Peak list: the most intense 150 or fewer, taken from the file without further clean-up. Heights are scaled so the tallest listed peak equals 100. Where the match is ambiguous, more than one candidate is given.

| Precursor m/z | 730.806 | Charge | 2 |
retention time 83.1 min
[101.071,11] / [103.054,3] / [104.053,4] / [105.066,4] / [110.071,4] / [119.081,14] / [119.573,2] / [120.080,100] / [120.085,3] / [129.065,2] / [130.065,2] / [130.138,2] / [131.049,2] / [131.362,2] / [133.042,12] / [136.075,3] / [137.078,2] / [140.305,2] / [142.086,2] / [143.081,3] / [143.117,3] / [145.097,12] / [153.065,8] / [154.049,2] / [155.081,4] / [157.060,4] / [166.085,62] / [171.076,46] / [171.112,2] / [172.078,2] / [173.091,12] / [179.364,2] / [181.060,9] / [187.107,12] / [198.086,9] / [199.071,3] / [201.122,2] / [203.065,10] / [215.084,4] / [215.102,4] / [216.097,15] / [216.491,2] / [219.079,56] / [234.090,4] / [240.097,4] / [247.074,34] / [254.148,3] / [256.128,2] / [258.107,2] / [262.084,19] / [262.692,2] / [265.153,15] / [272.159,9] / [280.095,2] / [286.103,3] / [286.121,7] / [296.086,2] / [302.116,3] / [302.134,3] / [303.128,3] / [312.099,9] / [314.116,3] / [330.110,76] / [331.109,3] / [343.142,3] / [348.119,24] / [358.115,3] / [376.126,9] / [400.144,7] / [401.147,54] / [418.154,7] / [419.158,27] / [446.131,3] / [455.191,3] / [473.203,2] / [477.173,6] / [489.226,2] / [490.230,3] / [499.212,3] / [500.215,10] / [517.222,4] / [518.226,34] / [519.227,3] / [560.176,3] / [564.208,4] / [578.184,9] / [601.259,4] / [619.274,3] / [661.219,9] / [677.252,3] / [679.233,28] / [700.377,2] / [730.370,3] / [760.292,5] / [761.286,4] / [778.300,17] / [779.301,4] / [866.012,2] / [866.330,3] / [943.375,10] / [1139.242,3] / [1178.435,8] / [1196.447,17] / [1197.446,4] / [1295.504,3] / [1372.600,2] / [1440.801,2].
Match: DMTAVTC[+57.0215]SQSDVF
Conf.: 0.99
Elemental formula: C59H93N15O24S2 | Monoisotopic mass: 1459.5959 Da | Matched intensity: 71% | Bonds covered: 8 of 12 | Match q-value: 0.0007 | Order taken from the database: D1-M2, C7-S8, Q9-D11
Annotated peaks: {"166.085": "y1 +F", "265.153": "y2 +V", "943.375": "y8", "247.074": "b2 +DM", "348.119": "b3 +T", "419.158": "b4 +A", "518.226": "b5 +V", "619.274": "b6 +T", "866.330": "b8 +C[+57.0215]S", "1196.447": "b11 +QSD", "1295.504": "b12 +V", "330.110": "b3-H2O", "401.147": "b4-H2O", "500.215": "b5-H2O", "601.259": "b6-H2O", "761.286": "b7-H2O", "1178.435": "b11-H2O", "219.079": "a2", "490.230": "a5", "143.117": "internal-AV-CO", "145.097": "internal-TA-CO", "155.081": "internal-TA-H2O", "171.112": "internal-AV", "173.091": "internal-TA", "187.107": "internal-DV-CO", "198.086": "internal-SQ-H2O", "201.122": "internal-VT", "203.065": "internal-SD", "215.102": "internal-DV", "216.097": "internal-SQ", "234.090": "internal-TC[+57.0215]-CO", "254.148": "internal-TAV-H2O", "262.084": "internal-TC[+57.0215]", "272.159": "internal-TAV", "302.134": "internal-SDV", "303.128": "internal-SQS", "358.115": "internal-C[+57.0215]SQ-H2O", "376.126": "internal-C[+57.0215]SQ", "418.154": "internal-SQSD", "477.173": "internal-TC[+57.0215]SQ", "101.071": "Imm-Q", "104.053": "Imm-M", "120.080": "Imm-F", "133.042": "Imm-C(cam)", "519.227": "b5 isotope", "1197.446": "b11 isotope"}

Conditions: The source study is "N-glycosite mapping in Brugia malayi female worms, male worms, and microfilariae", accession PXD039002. The sample comes from Brugia malayi. Sample conditions: material: whole worms; time: adult female; treatment: PNGase F deglycosylation in 18O water; extract: total tryptic peptides (no enrichment). Protease for the digest: trypsin. Setup: Q Exactive, HCD.